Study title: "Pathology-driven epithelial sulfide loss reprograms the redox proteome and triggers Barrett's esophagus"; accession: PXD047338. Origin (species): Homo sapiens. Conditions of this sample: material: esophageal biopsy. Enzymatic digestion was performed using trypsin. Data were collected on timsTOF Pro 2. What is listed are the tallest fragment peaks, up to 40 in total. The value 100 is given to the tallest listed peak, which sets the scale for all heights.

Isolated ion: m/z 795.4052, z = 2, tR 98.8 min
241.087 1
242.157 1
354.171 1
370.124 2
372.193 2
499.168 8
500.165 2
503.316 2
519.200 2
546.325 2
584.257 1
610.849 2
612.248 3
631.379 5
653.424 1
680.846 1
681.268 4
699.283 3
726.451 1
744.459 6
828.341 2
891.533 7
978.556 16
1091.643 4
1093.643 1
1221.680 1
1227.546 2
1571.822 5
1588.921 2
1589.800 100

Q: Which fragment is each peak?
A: [(503.316, "y(4)"), (631.379, "y(5)"), (744.459, "y(6)"), (891.533, "y(7)"), (978.556, "y(8)"), (1091.643, "y(9)"), (546.325, "y(9)^2"), (610.849, "y(10)^2"), (370.124, "b(3)"), (499.168, "b(4)"), (612.248, "b(5)"), (699.283, "b(6)"), (726.451, "y(6)-H2O"), (681.268, "b(6)-H2O"), (828.341, "b(7)-H2O"), (584.257, "a(5)"), (1589.800, "precursor")]

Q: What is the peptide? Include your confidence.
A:
* [-17.0265]-QEEELSFLQDKLK 99%

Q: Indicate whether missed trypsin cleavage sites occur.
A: n = 1; after K11.